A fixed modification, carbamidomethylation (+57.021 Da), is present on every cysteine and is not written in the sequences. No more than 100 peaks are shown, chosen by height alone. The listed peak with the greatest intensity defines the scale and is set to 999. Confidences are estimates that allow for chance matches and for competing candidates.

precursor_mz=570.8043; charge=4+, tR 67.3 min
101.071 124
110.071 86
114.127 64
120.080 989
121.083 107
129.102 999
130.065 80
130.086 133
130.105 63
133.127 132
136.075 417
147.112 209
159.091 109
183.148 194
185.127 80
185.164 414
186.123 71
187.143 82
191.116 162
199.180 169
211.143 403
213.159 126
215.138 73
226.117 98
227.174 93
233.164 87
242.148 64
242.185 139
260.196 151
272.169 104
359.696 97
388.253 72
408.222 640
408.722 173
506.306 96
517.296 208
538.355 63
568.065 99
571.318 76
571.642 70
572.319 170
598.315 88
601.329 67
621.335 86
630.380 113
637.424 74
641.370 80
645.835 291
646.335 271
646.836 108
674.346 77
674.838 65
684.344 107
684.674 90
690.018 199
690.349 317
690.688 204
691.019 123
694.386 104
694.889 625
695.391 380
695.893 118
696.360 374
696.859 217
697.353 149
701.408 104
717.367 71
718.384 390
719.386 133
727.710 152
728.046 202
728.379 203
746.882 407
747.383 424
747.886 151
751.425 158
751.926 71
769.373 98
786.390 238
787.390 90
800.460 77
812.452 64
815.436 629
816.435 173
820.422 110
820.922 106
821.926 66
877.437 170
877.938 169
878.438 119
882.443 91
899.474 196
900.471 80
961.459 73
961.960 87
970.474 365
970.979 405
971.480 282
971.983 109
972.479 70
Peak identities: 147.112 y1 +K, 260.196 y2 +L, 388.253 y3 +Q, 517.296 y4 +E, 630.380 y5 +I, 645.835 y10++, 696.360 y11++ +T, 746.882 y12++ +T, 820.422 y13++ +F, 877.437 y14++ +N, 970.474 y15++ +W, 690.018 y16+++ +K, 727.710 y17+++ +L, 213.159 b2 +VL, 641.370 b5 +KWN, 674.346 b16+++, 129.102 y1-H2O, 130.086 y1-NH3, 242.185 y2-H2O, 185.164 a2, 101.071 Q immonium, 120.080 F immonium, 136.075 Y immonium, 159.091 W immonium, 121.083 F immonium 13C, 130.105 y1-H2O 13C, 646.335 y10++ 13C, 646.836 y10++ 13C2, 690.349 y16+++ 13C, 690.688 y16+++ 13C2, 691.019 y16+++ 13C3, 696.859 y11++ 13C, 728.046 y17+++ 13C, 728.379 y17+++ 13C2, 747.383 y12++ 13C, 747.886 y12++ 13C2, 820.922 y13++ 13C, 877.938 y14++ 13C, 878.438 y14++ 13C2, 970.979 y15++ 13C, 971.480 y15++ 13C2, 971.983 y15++ 13C3
Sequence: VLKWNFTTPRDEYIEQLK (0.99)
Mods: none; Elemental formula: C106H162N26O30; Calculated monoisotopic mass: 2279.1950 Da; Intensity explained: 54%; Measured neutral mass: 2279.188 Da; Order taken from the database: P9-Y13

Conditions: Species: Homo sapiens. Peptides were generated by digestion with trypsin. Ion dissociation was performed by HCD.